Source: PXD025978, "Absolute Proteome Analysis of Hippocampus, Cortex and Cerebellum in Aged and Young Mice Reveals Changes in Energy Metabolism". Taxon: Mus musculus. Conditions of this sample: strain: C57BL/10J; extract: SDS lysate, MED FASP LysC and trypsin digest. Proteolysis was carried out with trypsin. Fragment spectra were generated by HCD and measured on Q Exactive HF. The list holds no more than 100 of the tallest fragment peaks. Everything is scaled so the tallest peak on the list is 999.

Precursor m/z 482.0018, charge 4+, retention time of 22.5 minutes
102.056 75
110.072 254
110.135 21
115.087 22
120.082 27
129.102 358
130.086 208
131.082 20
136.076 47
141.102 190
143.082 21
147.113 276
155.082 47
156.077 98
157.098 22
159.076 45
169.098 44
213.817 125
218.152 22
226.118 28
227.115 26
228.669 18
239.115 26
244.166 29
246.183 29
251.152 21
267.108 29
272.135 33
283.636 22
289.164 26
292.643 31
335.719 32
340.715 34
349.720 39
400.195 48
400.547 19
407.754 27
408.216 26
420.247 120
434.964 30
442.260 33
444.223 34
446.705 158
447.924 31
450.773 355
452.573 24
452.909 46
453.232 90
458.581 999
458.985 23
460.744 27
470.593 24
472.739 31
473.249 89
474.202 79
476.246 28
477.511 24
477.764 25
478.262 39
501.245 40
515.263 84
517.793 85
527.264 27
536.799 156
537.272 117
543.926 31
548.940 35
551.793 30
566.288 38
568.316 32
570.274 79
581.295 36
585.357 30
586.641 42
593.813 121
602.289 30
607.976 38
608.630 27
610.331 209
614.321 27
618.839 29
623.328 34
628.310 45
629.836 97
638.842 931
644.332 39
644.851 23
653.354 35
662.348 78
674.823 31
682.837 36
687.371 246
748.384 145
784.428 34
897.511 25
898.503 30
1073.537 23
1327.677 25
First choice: RDQTTSTTHINHISSVK
Probability: 99%
Elemental formula: C79H133N27O29 | Calculated mass: 1923.9763 Da | Precursor mass error: +1.0 ppm | Intensity explained: 26% | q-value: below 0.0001 | Protein: Protein FAM171B (Fam171b, Q14CH0) | Observed mass: 1923.978 Da | Order not shown by the fragments: R1-D2, H12-I13
Peak assignments: y1-H2O at 129.102; y1 at 147.113; imm(H) at 110.072; y11-NH3^2 at 610.331; y1-NH3 at 130.086; y4 at 420.247; a4 at 473.249; y9^2 at 517.793; y12^2 at 662.348; b3 at 400.195; b11^2 at 628.310; b4 at 501.245; y6-NH3 at 653.354; y7 at 784.428; b2 at 272.135; y10^2 at 568.316; b5-H2O^2 at 292.643; b5 at 602.289; y2 at 246.183; y11^2 at 618.839; y8 at 897.511